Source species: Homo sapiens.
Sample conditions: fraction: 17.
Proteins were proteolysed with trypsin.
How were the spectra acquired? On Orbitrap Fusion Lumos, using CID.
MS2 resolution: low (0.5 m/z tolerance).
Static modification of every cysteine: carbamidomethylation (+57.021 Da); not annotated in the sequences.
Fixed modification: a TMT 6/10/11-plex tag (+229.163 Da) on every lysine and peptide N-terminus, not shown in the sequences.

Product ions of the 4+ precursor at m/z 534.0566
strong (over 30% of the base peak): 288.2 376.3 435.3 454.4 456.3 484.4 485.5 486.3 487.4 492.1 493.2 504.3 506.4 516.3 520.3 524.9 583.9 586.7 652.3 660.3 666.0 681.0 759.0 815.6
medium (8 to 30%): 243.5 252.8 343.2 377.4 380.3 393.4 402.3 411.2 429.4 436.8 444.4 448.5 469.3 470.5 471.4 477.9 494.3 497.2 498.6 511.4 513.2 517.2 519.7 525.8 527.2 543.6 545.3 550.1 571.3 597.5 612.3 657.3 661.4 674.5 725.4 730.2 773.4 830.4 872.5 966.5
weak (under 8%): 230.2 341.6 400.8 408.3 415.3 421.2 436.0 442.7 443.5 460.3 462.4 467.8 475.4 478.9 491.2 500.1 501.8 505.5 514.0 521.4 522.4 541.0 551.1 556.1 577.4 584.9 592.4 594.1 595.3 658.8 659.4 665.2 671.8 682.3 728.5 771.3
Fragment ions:
y1 376.3
y2 504.3
y2²⁺ 252.8
y4 674.5
y8²⁺ 583.9
y9²⁺ 652.3
y9³⁺ 435.3
y10²⁺ 681.0
y10³⁺ 454.4
y11³⁺ 492.1
b3 545.3
b4 660.3
b5 773.4
b6 830.4
b7²⁺ 484.4
b8²⁺ 541.0
b9²⁺ 597.5
b10²⁺ 666.0
b12²⁺ 759.0
b12³⁺ 506.4
b13²⁺ 815.6
a2 or y5²⁺ 402.3
y7²⁺ or b3-H2O 527.2
y1 isotope 377.4
y2 isotope 505.5
b4 isotope 661.4
Proposed peptide: SIDDIGHLIHEGLQK
Reliability: confident, 99%
Chemical formula: C89[13C]8H159N23[15N]2O28; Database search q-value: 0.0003; Neutral mass: 2132.197 Da